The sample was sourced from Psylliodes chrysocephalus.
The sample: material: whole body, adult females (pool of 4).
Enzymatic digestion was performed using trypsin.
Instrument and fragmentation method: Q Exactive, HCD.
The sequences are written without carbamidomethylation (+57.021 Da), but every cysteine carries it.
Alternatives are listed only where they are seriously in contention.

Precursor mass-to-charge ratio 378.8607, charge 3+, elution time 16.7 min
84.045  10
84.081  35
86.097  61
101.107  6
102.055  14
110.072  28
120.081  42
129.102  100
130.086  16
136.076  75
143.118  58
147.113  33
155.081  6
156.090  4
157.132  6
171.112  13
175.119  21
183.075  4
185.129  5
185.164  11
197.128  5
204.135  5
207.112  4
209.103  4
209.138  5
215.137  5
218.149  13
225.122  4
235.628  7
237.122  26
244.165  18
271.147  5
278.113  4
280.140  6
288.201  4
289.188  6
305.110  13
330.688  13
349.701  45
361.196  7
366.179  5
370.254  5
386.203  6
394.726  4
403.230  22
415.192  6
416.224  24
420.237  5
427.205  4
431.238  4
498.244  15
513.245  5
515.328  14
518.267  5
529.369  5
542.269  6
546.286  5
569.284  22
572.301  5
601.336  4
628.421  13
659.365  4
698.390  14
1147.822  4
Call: AAHFAAYNAAK
Confidence in the match: near certain
Could also be: none
Elemental formula: C52H75N15O14
Share of listed intensity explained: 46%
Bond coverage: 8 of 10
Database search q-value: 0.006
Taxon: Psylliodes chrysocephalus
Residues whose order the peaks leave open: A1-H3
Fragment assignments: 84.081 immonium K-NH3, 101.107 immonium K, 110.072 immonium H, 120.081 immonium F, 129.102 y1-H2O+, 130.086 y1-NH3+, 136.076 immonium Y, 147.113 y1+, 218.149 y2+, 280.140 b3+, 289.188 y3+, 386.203 y4-NH3+, 403.230 y4+, 415.192 b8-NH3++, 427.205 b4+, 498.244 b5+, 569.284 b6+